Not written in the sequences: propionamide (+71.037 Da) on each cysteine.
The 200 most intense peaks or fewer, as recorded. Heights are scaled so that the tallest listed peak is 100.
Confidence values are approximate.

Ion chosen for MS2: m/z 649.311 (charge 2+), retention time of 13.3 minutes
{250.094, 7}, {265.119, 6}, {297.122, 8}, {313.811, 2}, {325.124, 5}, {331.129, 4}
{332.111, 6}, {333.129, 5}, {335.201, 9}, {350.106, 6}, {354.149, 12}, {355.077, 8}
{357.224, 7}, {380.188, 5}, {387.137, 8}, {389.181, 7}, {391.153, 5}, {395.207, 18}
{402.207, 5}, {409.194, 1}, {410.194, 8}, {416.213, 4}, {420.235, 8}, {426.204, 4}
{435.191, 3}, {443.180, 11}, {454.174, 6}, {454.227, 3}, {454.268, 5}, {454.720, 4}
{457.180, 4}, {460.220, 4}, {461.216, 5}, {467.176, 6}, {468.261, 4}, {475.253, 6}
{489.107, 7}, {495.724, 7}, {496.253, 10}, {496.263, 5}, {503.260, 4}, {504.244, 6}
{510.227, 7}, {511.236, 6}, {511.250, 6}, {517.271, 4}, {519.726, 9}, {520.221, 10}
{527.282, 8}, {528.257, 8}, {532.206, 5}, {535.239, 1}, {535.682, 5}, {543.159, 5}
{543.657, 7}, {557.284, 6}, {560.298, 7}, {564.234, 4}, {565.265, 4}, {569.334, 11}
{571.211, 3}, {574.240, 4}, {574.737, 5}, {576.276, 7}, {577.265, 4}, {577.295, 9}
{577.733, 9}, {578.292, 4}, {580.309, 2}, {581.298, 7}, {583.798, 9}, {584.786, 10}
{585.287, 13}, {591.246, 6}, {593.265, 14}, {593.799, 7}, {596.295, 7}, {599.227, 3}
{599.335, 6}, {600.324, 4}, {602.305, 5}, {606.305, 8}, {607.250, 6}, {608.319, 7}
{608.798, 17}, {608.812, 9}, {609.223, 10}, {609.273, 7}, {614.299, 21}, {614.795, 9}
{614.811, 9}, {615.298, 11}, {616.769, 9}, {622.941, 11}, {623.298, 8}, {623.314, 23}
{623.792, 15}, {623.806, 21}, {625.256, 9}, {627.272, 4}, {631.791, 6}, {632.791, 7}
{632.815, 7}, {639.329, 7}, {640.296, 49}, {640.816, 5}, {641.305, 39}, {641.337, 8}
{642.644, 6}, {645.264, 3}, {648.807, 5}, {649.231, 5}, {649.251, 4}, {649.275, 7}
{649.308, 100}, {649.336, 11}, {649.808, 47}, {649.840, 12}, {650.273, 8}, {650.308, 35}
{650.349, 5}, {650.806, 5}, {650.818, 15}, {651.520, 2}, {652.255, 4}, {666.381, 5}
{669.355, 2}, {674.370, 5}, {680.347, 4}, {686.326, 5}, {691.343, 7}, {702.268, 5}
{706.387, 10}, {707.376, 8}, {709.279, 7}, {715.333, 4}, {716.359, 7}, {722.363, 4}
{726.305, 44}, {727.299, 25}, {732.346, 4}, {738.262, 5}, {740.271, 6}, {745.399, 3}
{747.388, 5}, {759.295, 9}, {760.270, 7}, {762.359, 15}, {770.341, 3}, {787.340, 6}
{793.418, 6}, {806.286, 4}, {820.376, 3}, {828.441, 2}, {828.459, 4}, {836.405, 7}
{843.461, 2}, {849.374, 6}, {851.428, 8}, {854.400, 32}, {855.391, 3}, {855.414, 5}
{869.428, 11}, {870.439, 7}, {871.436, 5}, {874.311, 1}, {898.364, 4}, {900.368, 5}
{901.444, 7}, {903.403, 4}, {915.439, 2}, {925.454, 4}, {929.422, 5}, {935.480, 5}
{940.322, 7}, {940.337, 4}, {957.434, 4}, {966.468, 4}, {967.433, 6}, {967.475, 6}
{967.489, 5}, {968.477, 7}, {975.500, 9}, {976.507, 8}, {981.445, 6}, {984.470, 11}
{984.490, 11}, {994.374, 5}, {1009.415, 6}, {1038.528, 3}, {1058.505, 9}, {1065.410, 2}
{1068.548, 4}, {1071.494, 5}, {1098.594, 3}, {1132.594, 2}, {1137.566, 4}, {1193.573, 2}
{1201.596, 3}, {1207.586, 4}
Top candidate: ENSLKTDDYGR
Certainty: 99%
Mods: none
Formula: C53H84N16O22
Calculated mass: 1296.5946 Da
From protein: Spectrin alpha chain, non-erythrocytic 1 (SPTAN1, Q13813)
Species: Homo sapiens
Observed mass: 1296.607 Da
Order taken from the database: N2-S3, Y9-R11
Fragment assignments: b3 at 331.129, internal TDD at 332.111, y3 at 395.207, b4-H2O at 426.204, y4 at 510.227, y10-NH3++ at 576.276, y10++ at 584.786, y10++ 13C at 585.287, y5-H2O at 607.250, y5 at 625.256, precursor-H2O++ at 640.296, precursor++ at 649.308, precursor++ 13C at 649.808, precursor++ 13C2 at 650.308, precursor++ 13C3 at 650.806, y6-NH3 at 709.279, y6 at 726.305, y7-H2O at 836.405, y7 at 854.400, b8 at 903.403, y8 at 967.475, y8 13C at 968.477

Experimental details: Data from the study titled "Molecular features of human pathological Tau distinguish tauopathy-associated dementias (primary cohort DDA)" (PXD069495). Taxonomy: Homo sapiens. Experimental condition: material: cerebral cortex; clinical group: Alzheimer disease; extract: sarkosyl-insoluble fraction. The proteins underwent trypsin digestion. Instrument: timsTOF Pro.